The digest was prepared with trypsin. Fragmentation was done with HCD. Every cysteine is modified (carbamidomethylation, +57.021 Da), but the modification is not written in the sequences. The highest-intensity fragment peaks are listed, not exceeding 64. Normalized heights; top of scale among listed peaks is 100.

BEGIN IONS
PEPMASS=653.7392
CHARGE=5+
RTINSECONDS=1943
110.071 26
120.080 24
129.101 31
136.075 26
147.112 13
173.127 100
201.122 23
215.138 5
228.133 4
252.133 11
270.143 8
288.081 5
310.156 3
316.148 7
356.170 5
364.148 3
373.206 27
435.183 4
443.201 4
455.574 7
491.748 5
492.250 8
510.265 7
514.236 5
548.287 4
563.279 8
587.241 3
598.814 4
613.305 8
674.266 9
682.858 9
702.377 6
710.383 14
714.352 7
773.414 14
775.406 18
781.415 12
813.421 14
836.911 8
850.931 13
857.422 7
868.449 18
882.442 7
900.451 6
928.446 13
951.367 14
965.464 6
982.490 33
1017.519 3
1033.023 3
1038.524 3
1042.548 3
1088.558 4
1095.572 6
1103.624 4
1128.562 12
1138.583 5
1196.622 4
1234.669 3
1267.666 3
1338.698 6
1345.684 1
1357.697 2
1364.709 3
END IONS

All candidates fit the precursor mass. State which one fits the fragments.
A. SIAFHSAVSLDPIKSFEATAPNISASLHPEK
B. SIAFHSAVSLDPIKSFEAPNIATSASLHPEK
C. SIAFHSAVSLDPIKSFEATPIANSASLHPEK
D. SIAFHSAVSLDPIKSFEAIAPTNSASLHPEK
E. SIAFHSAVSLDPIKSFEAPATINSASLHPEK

Option E, SIAFHSAVSLDPIKSFEAPATINSASLHPEK. Matched ions (b and y): 18 for A, 17 for B, 18 for C, 18 for D and 23 for E.

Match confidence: confident
Ion assignments: immonium H (110.071) | immonium F (120.080) | y(1)-H2O+ (129.101) | y(1)+ (147.112) | a(2)+ (173.127) | b(2)+ (201.122) | internal TI (215.138) | internal IN (228.133) | internal PAT-H2O (252.133) | internal PAT (270.143) | internal SLD (316.148) | internal AFH (356.170) | internal SFE (364.148) | y(3)+ (373.206) | internal SFEA (435.183) | internal AFHS (443.201) | y(13)+++ (455.574) | y(9)++ (491.748) | y(4)-H2O+ (492.250) | y(4)+ (510.265) | y(10)++ (548.287) | y(11)++ (598.814) | b(12)++ (613.305) | y(13)++ (682.858) | internal PIKSFE (702.377) | y(6)+ (710.383) | b(7)+ (714.352) | y(7)+ (781.415) | b(8)+ (813.421) | y(8)+ (868.449) | b(9)-H2O+ (882.442) | b(9)+ (900.451) | y(9)-NH3+ (965.464) | y(9)+ (982.490) | y(10)+ (1095.572) | b(11)+ (1128.562) | y(11)+ (1196.622) | y(12)+ (1267.666) | b(13)+ (1338.698) | y(13)+ (1364.709)